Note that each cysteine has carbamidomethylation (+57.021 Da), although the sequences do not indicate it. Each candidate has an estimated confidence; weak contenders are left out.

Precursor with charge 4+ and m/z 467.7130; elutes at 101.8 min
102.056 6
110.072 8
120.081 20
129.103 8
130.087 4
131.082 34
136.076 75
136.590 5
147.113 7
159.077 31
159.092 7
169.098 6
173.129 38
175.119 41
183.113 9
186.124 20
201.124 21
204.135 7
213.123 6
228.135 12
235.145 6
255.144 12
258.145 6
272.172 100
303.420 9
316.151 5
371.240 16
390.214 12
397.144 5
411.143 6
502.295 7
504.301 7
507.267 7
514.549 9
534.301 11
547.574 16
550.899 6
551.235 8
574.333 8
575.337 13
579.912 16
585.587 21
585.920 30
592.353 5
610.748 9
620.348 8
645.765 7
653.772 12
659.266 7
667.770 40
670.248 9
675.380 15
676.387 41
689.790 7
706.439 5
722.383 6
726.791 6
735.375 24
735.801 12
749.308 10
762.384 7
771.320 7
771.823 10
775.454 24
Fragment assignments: 136.076 = imm. Y | 136.590 = y2++ | 175.119 = y1 | 186.124 = y3++ | 228.135 = b2 | 255.144 = y2-NH3 | 272.172 = y2 | 371.240 = y3 | 534.301 = y4 | 551.235 = y10++ | 689.790 = y12++ | 762.384 = y7 | 771.320 = y13++ | 771.823 = y13++ isotope
Putative peptide: INVYYNEATGGNYVPR with a calcium ion in place of two protons (+37.947 Da); the site is not settled 0.90
Protein's organism: Homo sapiens

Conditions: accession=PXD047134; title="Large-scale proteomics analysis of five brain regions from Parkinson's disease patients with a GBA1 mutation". This sample is of Homo sapiens origin. Conditions of this sample: material: brain tissue; clinical group: idiopathic Parkinson's disease. Cleaved with trypsin. Spectra from Q Exactive HF, fragmentation method HCD.